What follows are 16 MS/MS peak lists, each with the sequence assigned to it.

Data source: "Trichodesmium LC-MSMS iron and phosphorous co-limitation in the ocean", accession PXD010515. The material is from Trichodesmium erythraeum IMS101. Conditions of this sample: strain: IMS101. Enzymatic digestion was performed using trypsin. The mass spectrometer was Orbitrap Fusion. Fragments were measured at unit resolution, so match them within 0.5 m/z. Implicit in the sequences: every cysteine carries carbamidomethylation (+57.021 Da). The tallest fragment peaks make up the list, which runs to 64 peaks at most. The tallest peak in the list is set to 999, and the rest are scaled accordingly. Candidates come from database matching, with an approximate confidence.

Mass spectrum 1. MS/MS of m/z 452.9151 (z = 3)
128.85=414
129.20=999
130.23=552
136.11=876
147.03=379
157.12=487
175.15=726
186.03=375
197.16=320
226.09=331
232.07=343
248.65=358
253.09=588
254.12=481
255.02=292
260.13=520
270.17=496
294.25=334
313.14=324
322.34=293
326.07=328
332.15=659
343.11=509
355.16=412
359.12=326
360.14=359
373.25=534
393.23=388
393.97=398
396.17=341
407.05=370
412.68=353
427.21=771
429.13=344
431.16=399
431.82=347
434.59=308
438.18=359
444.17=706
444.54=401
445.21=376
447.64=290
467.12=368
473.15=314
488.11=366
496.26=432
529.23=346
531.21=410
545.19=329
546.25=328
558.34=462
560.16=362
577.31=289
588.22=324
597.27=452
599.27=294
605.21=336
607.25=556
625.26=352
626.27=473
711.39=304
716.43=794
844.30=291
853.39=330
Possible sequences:
#1 IRPEECQALLK (99%)
Error: +0.3 ppm
Bond coverage: 8 of 10
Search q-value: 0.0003
Ion assignments:
147.03: y1
260.13: y2
373.25: y3
444.17: y4
431.16: y7^2
270.17: b2
496.26: b4
625.26: b5
313.14: b5^2
393.23: b6^2
844.30: y7-NH3

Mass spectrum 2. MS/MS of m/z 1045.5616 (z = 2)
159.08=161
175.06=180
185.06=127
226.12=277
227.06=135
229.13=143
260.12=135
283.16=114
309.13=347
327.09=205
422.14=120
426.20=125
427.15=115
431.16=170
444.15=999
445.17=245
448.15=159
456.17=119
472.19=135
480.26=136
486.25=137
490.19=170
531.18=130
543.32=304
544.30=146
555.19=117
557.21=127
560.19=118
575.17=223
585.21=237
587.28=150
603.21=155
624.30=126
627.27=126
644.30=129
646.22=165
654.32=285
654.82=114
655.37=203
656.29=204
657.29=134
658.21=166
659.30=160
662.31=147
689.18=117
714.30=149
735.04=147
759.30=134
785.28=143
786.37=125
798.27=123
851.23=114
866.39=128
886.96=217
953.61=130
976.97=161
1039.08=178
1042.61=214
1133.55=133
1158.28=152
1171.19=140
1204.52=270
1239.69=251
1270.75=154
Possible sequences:
#1 LPQTYLAVNGFEVDVPSIK (90%)
Error: -0.4 ppm
Bond coverage: 5 of 18
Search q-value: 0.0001
Ion assignments:
260.12: y2
444.15: y4
543.32: y5
658.21: y6
603.21: b5
426.20: y4-H2O
422.14: b4-H2O
585.21: b5-H2O
575.17: a5
759.30: a7
1204.52: y11 or b11
445.17: y4 13C
544.30: y5 13C

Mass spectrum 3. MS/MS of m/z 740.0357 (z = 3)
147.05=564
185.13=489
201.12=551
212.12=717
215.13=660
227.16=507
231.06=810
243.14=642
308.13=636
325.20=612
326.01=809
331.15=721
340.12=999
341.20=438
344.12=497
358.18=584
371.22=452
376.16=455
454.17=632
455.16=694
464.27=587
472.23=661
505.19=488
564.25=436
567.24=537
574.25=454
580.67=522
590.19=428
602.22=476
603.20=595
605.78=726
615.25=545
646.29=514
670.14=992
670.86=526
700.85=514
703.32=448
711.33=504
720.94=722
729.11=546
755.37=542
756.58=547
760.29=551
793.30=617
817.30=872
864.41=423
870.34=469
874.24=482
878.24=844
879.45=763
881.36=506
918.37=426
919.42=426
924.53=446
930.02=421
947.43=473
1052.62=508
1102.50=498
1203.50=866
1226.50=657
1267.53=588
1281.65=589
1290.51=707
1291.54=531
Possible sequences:
#1 QTLEITELSTAM(+15.99)EHLETQK (99%)
Error: +0.8 ppm
Bond coverage: 9 of 18
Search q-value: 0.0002
Ion assignments:
147.05: y1
376.16: y3
505.19: y4
755.37: y6
1102.50: y9
1203.50: y10
602.22: y10^2
1290.51: y11
646.29: y11^2
817.30: y14^2
874.24: y15^2
472.23: b4
1291.54: y11 13C

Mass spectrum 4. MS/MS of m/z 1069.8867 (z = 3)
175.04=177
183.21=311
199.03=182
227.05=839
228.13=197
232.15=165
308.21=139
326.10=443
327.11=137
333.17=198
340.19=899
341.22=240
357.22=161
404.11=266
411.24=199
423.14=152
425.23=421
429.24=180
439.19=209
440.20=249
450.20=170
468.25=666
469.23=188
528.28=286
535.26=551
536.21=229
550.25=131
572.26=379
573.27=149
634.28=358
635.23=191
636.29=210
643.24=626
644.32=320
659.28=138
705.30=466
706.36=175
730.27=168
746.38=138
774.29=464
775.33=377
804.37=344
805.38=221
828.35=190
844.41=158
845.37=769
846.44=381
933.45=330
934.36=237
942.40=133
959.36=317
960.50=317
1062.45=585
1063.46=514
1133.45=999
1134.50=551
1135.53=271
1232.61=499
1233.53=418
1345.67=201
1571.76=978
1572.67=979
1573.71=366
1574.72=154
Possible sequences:
#1 DPIVFAMANPIPEIQPELVAEEVAVMATGR (99%)
Error: +0.8 ppm
Bond coverage: 21 of 29
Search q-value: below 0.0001
Ion assignments:
175.04: y1
232.15: y2
333.17: y3
404.11: y4
535.26: y5
634.28: y6
705.30: y7
804.37: y8
933.45: y9
1062.45: y10
1133.45: y11
1232.61: y12
1345.67: y13
1571.76: y15
326.10: b3
425.23: b4
572.26: b5
643.24: b6
774.29: b7
845.37: b8
423.14: b8^2
959.36: b9
828.35: b8-NH3
942.40: b9-NH3
746.38: a7
536.21: y5 13C
573.27: b5 13C
635.23: y6 13C
644.32: b6 13C
706.36: y7 13C
805.38: y8 13C
846.44: b8 13C
934.36: y9 13C
1134.50: y11 13C
1233.53: y12 13C
1572.67: y15 13C

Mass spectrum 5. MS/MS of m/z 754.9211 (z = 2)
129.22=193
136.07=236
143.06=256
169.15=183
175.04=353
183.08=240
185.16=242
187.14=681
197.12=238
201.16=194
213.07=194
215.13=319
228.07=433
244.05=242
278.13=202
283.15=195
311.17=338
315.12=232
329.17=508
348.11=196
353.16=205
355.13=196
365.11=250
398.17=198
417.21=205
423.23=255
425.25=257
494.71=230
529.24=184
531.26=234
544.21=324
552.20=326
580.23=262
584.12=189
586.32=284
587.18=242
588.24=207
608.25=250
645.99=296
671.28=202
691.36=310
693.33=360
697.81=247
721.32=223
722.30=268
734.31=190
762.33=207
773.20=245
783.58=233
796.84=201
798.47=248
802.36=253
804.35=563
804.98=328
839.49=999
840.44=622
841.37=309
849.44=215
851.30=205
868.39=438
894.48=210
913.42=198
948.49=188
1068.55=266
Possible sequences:
#1 INTILDPGVYYLK (90%)
Error: -0.7 ppm
Bond coverage: 5 of 12
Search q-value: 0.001
Ion assignments:
423.23: y3
586.32: y4
839.49: y7
228.07: b2
329.17: b3
311.17: b3-H2O
425.25: b4-NH3
1068.55: b10-H2O
136.07: imm(Y)
840.44: y7 13C

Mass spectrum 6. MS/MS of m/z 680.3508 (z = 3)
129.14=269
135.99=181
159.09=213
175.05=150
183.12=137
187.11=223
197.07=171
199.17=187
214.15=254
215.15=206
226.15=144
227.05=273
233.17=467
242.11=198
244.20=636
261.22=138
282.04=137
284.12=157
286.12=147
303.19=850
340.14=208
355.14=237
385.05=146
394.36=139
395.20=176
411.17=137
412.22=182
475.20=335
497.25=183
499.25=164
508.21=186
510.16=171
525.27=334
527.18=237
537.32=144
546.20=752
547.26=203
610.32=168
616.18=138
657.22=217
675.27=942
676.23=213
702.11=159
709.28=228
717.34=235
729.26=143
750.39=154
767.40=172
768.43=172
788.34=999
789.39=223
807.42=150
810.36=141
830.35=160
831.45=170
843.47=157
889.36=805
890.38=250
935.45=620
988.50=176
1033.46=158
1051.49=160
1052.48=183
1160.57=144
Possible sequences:
#1 QIGLIQDGPEVTIEAGDQR (99%)
Error: -1.2 ppm
Bond coverage: 11 of 18
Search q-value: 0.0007
Ion assignments:
175.05: y1
303.19: y2
475.20: y4
546.20: y5
675.27: y6
788.34: y7
889.36: y8
988.50: y9
242.11: b2
412.22: b4
525.27: b5
1051.49: b10
286.12: y2-NH3
657.22: y6-H2O
750.39: b7-H2O
807.42: b8-H2O
1033.46: b10-H2O
214.15: a2
547.26: y5 13C
676.23: y6 13C
789.39: y7 13C
890.38: y8 13C

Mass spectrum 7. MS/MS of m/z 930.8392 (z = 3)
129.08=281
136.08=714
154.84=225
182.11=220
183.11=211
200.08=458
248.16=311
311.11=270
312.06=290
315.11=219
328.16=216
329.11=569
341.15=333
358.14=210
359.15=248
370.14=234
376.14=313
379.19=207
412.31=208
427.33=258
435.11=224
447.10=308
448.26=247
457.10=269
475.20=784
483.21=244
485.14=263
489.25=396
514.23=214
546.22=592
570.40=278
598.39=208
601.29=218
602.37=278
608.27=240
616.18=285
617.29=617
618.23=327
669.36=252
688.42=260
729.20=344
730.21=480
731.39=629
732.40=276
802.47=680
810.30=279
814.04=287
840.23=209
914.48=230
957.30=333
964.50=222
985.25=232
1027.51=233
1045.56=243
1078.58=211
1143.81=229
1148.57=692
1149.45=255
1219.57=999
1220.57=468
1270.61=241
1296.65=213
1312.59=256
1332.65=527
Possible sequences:
#1 QAEYAALVQAVADKIAAFQAEILQTK (90%)
Error: -0.2 ppm
Bond coverage: 13 of 25
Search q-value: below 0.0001
Ion assignments:
248.16: y2
376.14: y3
489.25: y4
602.37: y5
731.39: y6
802.47: y7
1148.57: y10
1219.57: y11
1332.65: y12
1296.65: y24^2
200.08: b2
329.11: b3
1045.56: b10
608.27: b12^2
129.08: y1-H2O
358.14: y3-H2O
359.15: y3-NH3
182.11: b2-H2O
311.11: b3-H2O
312.06: b3-NH3
546.22: b5-NH3
616.18: b6-H2O
1027.51: b10-H2O
1312.59: b13-H2O
136.08: imm(Y)
732.40: y6 13C
1149.45: y10 13C
1220.57: y11 13C

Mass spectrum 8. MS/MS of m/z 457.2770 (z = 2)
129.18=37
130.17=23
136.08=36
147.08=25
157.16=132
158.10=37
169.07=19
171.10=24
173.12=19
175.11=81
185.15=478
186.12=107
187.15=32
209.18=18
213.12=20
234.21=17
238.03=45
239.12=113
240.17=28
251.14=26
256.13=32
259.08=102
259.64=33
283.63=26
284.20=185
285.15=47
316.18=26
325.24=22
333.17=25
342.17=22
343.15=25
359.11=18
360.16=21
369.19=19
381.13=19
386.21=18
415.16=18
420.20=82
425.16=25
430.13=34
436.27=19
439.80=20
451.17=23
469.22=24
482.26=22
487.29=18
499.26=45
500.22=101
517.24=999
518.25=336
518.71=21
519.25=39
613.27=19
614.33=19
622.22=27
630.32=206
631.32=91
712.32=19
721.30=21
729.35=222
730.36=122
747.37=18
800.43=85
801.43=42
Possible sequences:
#1 LAVIPSASR (99%)
Error: +0.2 ppm
Bond coverage: 7 of 8
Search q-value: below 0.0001
Ion assignments:
175.11: y1
333.17: y3
420.20: y4
517.24: y5
259.08: y5^2
630.32: y6
729.35: y7
800.43: y8
185.15: b2
284.20: b3
499.26: y5-H2O
500.22: y5-NH3
721.30: b8-H2O
157.16: a2
256.13: a3
518.25: y5 13C
631.32: y6 13C
730.36: y7 13C
801.43: y8 13C

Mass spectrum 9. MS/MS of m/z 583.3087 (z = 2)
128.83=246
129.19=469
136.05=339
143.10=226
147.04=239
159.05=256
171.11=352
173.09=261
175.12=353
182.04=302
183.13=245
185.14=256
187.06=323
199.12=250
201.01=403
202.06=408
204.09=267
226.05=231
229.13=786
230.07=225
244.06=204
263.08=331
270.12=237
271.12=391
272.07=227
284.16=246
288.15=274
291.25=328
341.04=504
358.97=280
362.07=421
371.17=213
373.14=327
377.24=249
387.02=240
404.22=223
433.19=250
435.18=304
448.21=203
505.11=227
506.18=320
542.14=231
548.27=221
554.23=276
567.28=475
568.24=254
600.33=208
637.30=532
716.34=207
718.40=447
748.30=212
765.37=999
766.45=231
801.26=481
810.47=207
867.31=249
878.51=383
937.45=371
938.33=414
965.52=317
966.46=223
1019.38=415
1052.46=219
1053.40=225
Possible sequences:
#1 LDAGEIYLSGK (99%)
Error: +0.2 ppm
Bond coverage: 7 of 10
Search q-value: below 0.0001
Ion assignments:
147.04: y1
204.09: y2
291.25: y3
404.22: y4
567.28: y5
284.16: y5^2
937.45: y9
1052.46: y10
229.13: b2
1019.38: b10
201.01: a2
136.05: imm(Y)

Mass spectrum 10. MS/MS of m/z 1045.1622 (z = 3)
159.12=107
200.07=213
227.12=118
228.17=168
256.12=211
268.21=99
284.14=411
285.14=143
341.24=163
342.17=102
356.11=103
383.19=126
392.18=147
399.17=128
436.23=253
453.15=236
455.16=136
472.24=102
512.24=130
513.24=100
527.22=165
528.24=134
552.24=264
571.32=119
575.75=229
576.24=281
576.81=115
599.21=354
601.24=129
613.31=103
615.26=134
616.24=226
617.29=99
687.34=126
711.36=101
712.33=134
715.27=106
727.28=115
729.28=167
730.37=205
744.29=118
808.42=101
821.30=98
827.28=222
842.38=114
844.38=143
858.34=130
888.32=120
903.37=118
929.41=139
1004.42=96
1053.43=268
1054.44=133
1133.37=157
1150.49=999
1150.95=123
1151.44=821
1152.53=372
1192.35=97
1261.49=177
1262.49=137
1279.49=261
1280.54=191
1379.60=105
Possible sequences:
#1 NLLGM(+15.99)AIEAGELEDPWVEPPEEVYGMTK (90%)
Error: -0.8 ppm
Bond coverage: 12 of 27
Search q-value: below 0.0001
Ion assignments:
436.23: y4
599.21: y5
827.28: y7
1053.43: y9
1150.49: y10
575.75: y10^2
1279.49: y11
228.17: b2
341.24: b3
616.24: b6
729.28: b7
858.34: b8
929.41: b9
1261.49: y11-H2O
711.36: b7-H2O
712.33: b7-NH3
200.07: a2
527.22: b5-H2O or y9^2
159.12: imm(W)
617.29: b6 13C
1054.44: y9 13C
1280.54: y11 13C

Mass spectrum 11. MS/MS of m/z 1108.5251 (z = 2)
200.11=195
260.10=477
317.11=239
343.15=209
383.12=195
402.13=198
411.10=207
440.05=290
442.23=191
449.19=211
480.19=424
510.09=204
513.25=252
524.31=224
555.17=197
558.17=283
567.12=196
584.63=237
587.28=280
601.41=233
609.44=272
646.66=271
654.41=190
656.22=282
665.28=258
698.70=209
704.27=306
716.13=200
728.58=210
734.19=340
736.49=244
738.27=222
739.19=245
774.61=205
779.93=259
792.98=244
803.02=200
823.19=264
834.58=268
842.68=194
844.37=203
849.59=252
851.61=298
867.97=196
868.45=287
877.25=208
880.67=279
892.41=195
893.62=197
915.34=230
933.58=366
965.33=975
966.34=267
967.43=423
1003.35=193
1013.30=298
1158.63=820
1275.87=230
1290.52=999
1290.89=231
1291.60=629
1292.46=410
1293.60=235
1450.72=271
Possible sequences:
#1 LGTM(+15.99)GEYGTPNIDIEEGYIK (90%)
Error: +0.1 ppm
Bond coverage: 6 of 19
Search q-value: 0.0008
Ion assignments:
260.10: y2
480.19: y4
609.44: y5
738.27: y6
851.61: y7
1290.52: y11
587.28: b6-H2O

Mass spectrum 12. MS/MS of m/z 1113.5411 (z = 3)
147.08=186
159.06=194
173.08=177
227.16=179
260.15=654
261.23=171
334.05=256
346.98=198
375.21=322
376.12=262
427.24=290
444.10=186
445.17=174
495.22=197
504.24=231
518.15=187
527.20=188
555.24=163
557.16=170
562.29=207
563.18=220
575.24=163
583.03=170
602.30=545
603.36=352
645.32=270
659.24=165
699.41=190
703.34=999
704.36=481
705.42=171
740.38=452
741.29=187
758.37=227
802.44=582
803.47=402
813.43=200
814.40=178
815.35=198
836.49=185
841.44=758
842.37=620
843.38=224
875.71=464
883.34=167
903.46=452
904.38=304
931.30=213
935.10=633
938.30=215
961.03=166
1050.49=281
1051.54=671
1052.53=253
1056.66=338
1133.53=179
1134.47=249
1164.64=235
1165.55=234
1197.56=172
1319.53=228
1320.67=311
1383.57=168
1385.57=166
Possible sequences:
#1 GFLWVHTPIITASDCEGAGEM(+15.99)FTVTNLDLK (99%)
Error: +0.5 ppm
Bond coverage: 15 of 29
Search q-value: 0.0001
Ion assignments:
147.08: y1
260.15: y2
375.21: y3
602.30: y5
703.34: y6
802.44: y7
903.46: y8
1050.49: y9
1197.56: y10
1383.57: y12
504.24: b4
740.38: b6
841.44: b7
1051.54: b9
1164.64: b10
583.03: b10^2
813.43: a7
159.06: imm(W)
704.36: y6 13C
741.29: b6 13C
904.38: y8 13C
1052.53: b9 13C

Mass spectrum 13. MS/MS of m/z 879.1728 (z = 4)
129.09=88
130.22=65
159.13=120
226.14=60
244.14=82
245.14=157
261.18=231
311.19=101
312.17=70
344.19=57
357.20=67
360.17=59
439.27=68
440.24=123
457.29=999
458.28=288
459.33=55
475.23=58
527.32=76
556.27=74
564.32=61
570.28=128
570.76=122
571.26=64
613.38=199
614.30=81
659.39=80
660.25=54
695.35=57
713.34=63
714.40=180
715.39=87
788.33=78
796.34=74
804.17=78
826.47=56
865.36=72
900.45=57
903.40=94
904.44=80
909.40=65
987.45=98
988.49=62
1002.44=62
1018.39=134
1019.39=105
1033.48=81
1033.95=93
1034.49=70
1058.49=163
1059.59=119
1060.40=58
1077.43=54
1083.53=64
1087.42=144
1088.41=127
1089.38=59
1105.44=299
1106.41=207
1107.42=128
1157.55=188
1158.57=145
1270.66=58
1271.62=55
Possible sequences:
#1 KLDSTNEDDSPM(+15.99)VTEEDIAHIVASWTGVPVNK (99%)
Error: +0.1 ppm
Bond coverage: 19 of 31
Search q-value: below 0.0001
Ion assignments:
261.18: y2
360.17: y3
457.29: y4
556.27: y5
613.38: y6
714.40: y7
900.45: y8
987.45: y9
1058.49: y10
1157.55: y11
1270.66: y12
796.34: y15^2
1033.95: y19^2
1083.53: y20^2
357.20: b3
659.39: b6
788.33: b7
903.40: b8
1105.44: b10
129.09: y1-H2O
244.14: y2-NH3
439.27: y4-H2O
440.24: y4-NH3
527.32: b5-H2O
1087.42: b10-H2O
1077.43: a10
1018.39: b9 or b18^2
159.13: imm(W)
458.28: y4 13C
614.30: y6 13C
715.39: y7 13C
988.49: y9 13C
1059.59: y10 13C
1106.41: b10 13C
1158.57: y11 13C
1271.62: y12 13C

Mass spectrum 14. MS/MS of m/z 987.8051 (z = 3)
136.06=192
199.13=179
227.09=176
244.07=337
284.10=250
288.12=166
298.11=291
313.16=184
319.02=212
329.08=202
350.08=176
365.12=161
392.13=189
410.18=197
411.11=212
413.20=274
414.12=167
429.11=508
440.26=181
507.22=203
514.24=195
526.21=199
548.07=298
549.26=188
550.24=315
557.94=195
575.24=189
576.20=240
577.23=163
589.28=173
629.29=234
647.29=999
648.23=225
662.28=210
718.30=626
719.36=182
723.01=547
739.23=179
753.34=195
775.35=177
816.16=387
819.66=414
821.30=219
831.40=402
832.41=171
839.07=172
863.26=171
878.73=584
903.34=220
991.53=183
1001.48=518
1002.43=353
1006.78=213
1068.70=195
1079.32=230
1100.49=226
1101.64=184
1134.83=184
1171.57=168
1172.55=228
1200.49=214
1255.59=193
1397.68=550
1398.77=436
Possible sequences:
#1 QDSDFFYLTGFNEPEAVAVIAPHHEK (90%)
Error: -1.6 ppm
Bond coverage: 12 of 25
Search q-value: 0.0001
Ion assignments:
413.20: y3
550.24: y4
647.29: y5
718.30: y6
831.40: y7
1001.48: y9
1100.49: y10
1171.57: y11
1397.68: y13
821.30: y15^2
244.07: b2
903.34: b7
629.29: y5-H2O
227.09: b2-NH3
313.16: b3-H2O
429.11: b4-NH3
575.24: b5-H2O
576.20: b5-NH3
136.06: imm(Y)
648.23: y5 13C
719.36: y6 13C
832.41: y7 13C
1002.43: y9 13C
1101.64: y10 13C
1398.77: y13 13C

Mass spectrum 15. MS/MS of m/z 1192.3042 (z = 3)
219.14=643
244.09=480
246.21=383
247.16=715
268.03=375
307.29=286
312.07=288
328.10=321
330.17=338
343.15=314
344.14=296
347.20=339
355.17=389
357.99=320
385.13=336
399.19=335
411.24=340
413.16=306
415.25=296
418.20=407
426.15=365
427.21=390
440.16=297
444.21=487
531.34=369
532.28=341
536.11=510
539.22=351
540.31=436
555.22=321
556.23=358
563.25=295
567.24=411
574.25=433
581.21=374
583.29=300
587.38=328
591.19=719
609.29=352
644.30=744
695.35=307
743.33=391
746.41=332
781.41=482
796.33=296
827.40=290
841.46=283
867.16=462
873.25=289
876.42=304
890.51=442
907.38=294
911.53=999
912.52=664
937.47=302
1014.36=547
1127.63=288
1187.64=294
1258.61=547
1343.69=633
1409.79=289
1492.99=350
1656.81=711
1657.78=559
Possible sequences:
#1 FVENTIDAVAAAQTIFNLPIKDEYPAVLLAEAK (90%)
Error: -1.8 ppm
Bond coverage: 12 of 32
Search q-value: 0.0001
Ion assignments:
347.20: y3
418.20: y4
531.34: y5
644.30: y6
743.33: y7
911.53: y9
1656.81: y15
1187.64: y21^2
1258.61: y23^2
1343.69: y25^2
1492.99: y28^2
247.16: b2
591.19: b5
890.51: b8
796.33: y8-H2O
574.25: b5-NH3
873.25: b8-NH3
219.14: a2
563.25: a5
912.52: y9 13C
1657.78: y15 13C

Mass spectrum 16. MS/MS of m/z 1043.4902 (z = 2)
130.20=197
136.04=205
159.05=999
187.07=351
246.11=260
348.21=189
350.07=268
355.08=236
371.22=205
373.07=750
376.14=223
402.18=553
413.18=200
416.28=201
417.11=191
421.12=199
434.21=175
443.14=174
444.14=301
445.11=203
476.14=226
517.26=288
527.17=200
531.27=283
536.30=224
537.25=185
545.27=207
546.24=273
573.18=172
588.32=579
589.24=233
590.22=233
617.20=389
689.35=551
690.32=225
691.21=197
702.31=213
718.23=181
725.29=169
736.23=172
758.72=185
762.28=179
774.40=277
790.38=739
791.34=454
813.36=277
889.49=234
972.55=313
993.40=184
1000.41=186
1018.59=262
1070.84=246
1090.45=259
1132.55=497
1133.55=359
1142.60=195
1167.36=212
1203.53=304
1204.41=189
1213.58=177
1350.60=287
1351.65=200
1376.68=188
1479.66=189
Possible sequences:
#1 GEWYAEFANEVTTGEGVVK (99%)
Error: -1.6 ppm
Bond coverage: 15 of 18
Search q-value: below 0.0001
Ion assignments:
246.11: y2
402.18: y4
531.27: y5
588.32: y6
689.35: y7
790.38: y8
889.49: y9
1018.59: y10
1132.55: y11
1203.53: y12
1350.60: y13
1479.66: y14
187.07: b2
373.07: b3
536.30: b4
736.23: b6
355.08: b3-H2O
718.23: b6-H2O
136.04: imm(Y)
690.32: y7 13C
791.34: y8 13C
1133.55: y11 13C
1204.41: y12 13C
1351.65: y13 13C